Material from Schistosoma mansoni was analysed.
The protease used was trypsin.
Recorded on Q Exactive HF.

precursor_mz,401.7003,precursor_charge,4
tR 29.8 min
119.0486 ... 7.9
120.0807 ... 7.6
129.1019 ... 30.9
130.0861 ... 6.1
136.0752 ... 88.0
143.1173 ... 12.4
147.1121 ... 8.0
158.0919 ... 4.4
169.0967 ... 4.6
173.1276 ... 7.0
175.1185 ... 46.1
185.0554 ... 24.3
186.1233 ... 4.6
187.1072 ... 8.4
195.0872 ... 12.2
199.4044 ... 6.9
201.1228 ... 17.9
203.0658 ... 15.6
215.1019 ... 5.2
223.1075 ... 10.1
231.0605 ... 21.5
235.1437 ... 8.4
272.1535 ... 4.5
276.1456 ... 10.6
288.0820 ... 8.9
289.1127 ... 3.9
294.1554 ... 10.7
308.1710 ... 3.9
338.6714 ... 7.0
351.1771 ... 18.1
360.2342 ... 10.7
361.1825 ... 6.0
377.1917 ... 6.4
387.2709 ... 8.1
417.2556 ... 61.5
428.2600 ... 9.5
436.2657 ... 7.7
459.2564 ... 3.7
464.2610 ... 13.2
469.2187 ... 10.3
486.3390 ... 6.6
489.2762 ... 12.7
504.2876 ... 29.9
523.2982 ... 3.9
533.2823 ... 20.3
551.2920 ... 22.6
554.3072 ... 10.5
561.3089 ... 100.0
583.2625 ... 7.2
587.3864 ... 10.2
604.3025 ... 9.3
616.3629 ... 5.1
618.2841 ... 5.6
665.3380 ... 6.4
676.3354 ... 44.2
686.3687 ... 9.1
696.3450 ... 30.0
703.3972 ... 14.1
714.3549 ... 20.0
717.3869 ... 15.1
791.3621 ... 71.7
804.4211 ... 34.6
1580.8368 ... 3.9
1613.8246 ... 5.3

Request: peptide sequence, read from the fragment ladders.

The precursor appears at m/z 401.7003 with charge 4+; its neutral mass is 1602.772 Da.

y ladder, starting at 19.018 for water plus a proton, read from the C-terminus:
y1 175.1185: +156.1007 = R
y3 360.2342: +185.1157 = maybe G + K; order not shown
y4 417.2556: +57.0214 = G
y5 504.2876: +87.0320 = S
y6 561.3089: +57.0213 = G
y7 676.3354: +115.0265 = D
y8 791.3621: +115.0267 = D
What remains between the final y ion and the whole peptide (MH+)? 812.42 = a gap that this step does not resolve

b ladder, starting at 1.007 for a proton, read from the N-terminus:
b? 294.1554: +293.1481 = maybe H + R; order not shown
b? 351.1771: +57.0217 = G
b? 464.2610: +113.0839 = L/I
b? 551.2920: +87.0310 = S
b? 714.3549: +163.0629 = Y

From b 714.3549, y 791.3621 and the neutral mass: 99.07 = V

Sequence with mass gaps: [293.1481 Da]GLSYVDDGSG[185.1157 Da]R. Each L may be isoleucine.

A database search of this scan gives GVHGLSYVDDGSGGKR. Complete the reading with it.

GVH accounts for the 293.1481 gap (calc. 293.149).
GK accounts for the 185.1157 gap (calc. 185.116).
Calculated mass 1602.775 Da; observed 1602.772 Da.

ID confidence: near certain
Annotation: a_2 = 129.1019; imm Y = 136.0752; y_1-NH3 = 158.0919; int LS-CO = 173.1276; y_1 = 175.1185; int GK = 186.1233; int VD-CO = 187.1072; int HG = 195.0872; int LS = 201.1228; int DD-CO = 203.0658; int VD = 215.1019; int DD = 231.0605; y_6-H2O 2+ = 272.1535; int DDG = 288.0820; b_3 = 294.1554; int HGL = 308.1710; y_7 2+ = 338.6714; b_4 = 351.1771; y_3 = 360.2342; y_4 = 417.2556; a_5 = 436.2657; b_5 = 464.2610; y_5 = 504.2876; a_6 = 523.2982; b_6-H2O = 533.2823; b_6 = 551.2920; y_6 = 561.3089; y_7 = 676.3354; b_7-H2O = 696.3450; b_7 = 714.3549; y_8 = 791.3621
Likely also present: VADLSLDKGER/3 at m/z 401.55, with y_3 = 361.1825; y_4 = 489.2762; y_5 = 604.3025; y_6 = 717.3869; y_7 = 804.4211